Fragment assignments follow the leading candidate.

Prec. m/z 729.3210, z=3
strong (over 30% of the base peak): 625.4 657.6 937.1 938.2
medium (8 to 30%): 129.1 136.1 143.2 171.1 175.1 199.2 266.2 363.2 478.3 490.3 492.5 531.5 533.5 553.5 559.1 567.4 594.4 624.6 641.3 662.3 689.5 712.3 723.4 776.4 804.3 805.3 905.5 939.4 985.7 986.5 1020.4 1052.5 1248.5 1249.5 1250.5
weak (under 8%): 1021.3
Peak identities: 136.1 [imm Y], 175.1 [y1+], 363.2 [y3+], 478.3 [y4+], 567.4 [y9-H2O++], 624.6 [y10++], 641.3 [y5+ or b11++], 657.6 [y16+++], 723.4 [precursor-H2O+++], 804.3 [y6+], 805.3 [y6+ isotope], 905.5 [y7+], 937.1 [y15++], 985.7 [y16++], 1020.4 [y8+], 1021.3 [y8+ isotope], 1248.5 [y10+], 1249.5 [y10+ isotope]
Candidate: ESPPDFHKPMDTYYDSTR
Match confidence: very strong
Molecular formula: C96H136N24O33S
Explained intensity: 57%
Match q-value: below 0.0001
Protein: Cytoplasmic dynein 2 heavy chain 1 (DYNC2H1, Q8NCM8)
Protein positions: 2218-2235
Organism: Homo sapiens
Precursor neutral mass: 2184.941 Da
Stretches of unproven order: E1-S2, P4-K8, P9-M10, S16-T17

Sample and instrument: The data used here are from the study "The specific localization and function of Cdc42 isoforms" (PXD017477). The biological material was derived from Homo sapiens. Conditions of this sample: strain: HEK; material: cell lysate; extract: GFP-Trap immunoprecipitation, on-bead trypsin/LysC digest; time: 2 days after transfection. Protein cleavage by trypsin. Which instrument and fragmentation? Orbitrap Fusion and HCD. Fragment m/z values are accurate only to about 0.5.